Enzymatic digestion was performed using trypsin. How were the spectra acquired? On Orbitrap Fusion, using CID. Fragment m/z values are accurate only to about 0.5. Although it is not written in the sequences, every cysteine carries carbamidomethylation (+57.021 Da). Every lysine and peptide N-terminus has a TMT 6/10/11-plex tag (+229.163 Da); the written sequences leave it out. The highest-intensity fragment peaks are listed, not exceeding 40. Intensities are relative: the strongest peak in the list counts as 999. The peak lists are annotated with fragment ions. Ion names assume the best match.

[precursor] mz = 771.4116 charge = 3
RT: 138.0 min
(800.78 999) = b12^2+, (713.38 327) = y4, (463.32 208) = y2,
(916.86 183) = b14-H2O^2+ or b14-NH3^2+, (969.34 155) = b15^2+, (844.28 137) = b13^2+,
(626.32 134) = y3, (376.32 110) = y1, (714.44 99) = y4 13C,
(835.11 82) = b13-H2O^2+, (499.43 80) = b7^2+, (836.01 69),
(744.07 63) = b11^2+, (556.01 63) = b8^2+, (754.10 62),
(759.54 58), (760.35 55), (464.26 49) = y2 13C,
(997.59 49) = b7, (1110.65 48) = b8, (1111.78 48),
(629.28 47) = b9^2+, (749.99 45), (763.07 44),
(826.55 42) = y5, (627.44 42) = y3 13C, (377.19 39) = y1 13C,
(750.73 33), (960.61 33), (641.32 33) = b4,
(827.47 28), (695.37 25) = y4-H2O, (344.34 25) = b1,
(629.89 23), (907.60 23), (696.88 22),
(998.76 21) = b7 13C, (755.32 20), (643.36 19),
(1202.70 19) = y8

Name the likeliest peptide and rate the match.
NPAEINEIFDNISYSK
P(correct): 99%

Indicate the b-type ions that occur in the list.
b1, b4, b7, b8, b9, b11, b12, b13 and b15.